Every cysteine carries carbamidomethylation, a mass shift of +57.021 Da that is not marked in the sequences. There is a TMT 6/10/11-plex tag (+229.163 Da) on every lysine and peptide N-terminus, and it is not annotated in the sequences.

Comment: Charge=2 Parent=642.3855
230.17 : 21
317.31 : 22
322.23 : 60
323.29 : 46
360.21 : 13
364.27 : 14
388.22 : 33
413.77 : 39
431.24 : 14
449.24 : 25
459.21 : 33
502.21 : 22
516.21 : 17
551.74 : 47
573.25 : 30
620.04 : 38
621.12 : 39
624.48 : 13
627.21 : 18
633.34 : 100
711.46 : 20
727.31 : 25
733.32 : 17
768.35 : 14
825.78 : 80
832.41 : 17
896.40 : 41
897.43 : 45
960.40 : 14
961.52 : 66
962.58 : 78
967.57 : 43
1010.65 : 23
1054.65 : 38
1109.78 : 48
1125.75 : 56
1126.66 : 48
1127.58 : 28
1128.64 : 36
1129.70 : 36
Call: SAAGGPGVALVR
Chance of being right: 99%
Calculated mass: 1282.7560 Da | Matched intensity: 35% | Neutral mass: 1282.756 Da | Order not fixed by the main ion series: P6-G7, V8-A9, V11-R12
Interpreted peaks:
b1 317.31
a2 360.21
b2 388.22
a3 431.24
y10(2+) 449.24
b3 459.21
b4 516.21
b5 573.25
precursor-H2O(2+) 633.34
y7 711.46
b7 727.31
y8 768.35
y10 896.40
b9 897.43
y11 967.57
b10 1010.65

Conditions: Biological source: Paratrimastix pyriformis. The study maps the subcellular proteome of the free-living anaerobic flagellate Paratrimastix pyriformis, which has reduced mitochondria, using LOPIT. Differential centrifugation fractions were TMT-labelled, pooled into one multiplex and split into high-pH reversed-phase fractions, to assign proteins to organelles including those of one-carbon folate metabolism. The sample: material: cells; tmt channels: differential centrifugation subcellular fractions (LOPIT). Digest: trypsin. Peptides were fragmented with CID and the spectra were recorded on Orbitrap Fusion. Fragment masses are of low resolution, good to about 0.5 m/z.